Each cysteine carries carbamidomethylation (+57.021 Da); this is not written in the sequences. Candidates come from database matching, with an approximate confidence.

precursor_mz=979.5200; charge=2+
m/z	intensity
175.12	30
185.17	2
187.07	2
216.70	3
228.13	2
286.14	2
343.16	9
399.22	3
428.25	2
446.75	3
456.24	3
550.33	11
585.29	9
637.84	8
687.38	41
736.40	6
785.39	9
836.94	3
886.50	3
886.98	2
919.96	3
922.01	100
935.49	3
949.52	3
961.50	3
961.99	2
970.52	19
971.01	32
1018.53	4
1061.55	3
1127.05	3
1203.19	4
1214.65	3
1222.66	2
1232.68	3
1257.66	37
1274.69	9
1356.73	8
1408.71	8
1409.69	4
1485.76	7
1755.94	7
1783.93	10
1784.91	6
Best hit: DAVGIEVPVGERGEIYVR
Match probability: 0.99
Mods: none; Calculated mass: 1957.0269 Da; Bond coverage: 10 of 17; Source protein: O-succinylbenzoate--CoA ligase (OSB-CoA synthetase) (O-succinylbenzoyl-CoA synthetase) (FRAAL1950, Q0RPD3); Location: 338-355; Species: Frankia alni; Precursor neutral mass: 1957.025 Da; Order taken from the database: P8-R12, G13-E14, I15-V17
Fragment annotation:
* 175.12 = y(1)
* 550.33 = y(4)
* 736.40 = y(6)
* 1274.69 = y(11)
* 637.84 = y(11)^2
* 687.38 = y(12)^2
* 836.94 = y(15)^2
* 886.50 = y(16)^2
* 922.01 = y(17)^2
* 187.07 = b(2)
* 286.14 = b(3)
* 343.16 = b(4)
* 456.24 = b(5)
* 585.29 = b(6)
* 1222.66 = b(12)
* 1408.71 = b(14)
* 1783.93 = b(17)
* 1061.55 = y(9)-17
* 1257.66 = y(11)-17
* 1356.73 = y(12)-17
* 1485.76 = y(13)-17
* 428.25 = a(5)
* 970.52 = precursor-18^2
* 971.01 = precursor-17^2
* 228.13 = internal-AVG
* 399.22 = internal-VGIE

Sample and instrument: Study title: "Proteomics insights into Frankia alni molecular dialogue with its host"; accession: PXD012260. Taxon: Frankia alni ACN14a. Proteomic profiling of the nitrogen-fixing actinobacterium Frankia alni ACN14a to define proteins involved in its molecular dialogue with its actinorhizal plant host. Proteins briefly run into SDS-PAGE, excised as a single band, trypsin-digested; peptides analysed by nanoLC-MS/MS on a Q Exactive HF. Recorded for this sample: strain: ACN14a. The proteins were cleaved with trypsin.